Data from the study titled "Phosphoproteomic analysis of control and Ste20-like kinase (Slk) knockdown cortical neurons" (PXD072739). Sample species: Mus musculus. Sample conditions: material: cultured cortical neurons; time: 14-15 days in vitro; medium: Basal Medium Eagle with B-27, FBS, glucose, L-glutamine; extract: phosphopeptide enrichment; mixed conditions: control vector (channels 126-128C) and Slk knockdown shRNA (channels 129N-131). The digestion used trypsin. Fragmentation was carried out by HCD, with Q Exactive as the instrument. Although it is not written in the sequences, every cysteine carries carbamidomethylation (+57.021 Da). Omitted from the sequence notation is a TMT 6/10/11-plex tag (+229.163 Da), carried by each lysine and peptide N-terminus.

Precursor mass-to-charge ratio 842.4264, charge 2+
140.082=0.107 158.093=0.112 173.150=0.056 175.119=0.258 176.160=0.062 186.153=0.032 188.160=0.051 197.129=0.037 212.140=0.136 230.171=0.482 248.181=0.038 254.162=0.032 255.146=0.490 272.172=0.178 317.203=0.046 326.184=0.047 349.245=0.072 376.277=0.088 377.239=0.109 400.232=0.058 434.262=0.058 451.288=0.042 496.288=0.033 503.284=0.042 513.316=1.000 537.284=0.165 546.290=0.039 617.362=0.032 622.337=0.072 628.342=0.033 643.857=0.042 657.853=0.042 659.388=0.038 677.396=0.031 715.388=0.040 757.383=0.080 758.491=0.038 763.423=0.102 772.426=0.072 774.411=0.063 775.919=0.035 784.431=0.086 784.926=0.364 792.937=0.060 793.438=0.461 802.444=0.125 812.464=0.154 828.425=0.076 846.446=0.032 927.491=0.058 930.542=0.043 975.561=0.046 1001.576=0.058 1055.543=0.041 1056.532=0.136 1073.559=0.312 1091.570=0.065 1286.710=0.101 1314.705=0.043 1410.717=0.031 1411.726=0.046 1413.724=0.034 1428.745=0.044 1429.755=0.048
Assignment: FGS[Phospho]RDALDLGAPR (99%)
Explained intensity: 63% | Cleavages seen: 9 of 12 | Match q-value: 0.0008 | Taxon: Mus musculus
Peaks accounted for: 158.093 is y1-NH3, 175.119 is y1, 230.171 is whole tag, 254.162 is y2-H2O, 255.146 is y2-NH3, 272.172 is y2, 326.184 is y3-NH3, 349.245 is a1, 377.239 is b1, 400.232 is y4, 434.262 is b2, 496.288 is y5-NH3, 503.284 is b3-H3PO4, 513.316 is y5, 537.284 is b8-H3PO4++, 622.337 is b10-H3PO4++, 628.342 is y6, 657.853 is b11-H3PO4++, 659.388 is b4-H3PO4, 774.411 is b5-H3PO4, 793.438 is precursor-H3PO4++, 812.464 is y8, 927.491 is y9, 1073.559 is b8-H3PO4, 1314.705 is b11-H3PO4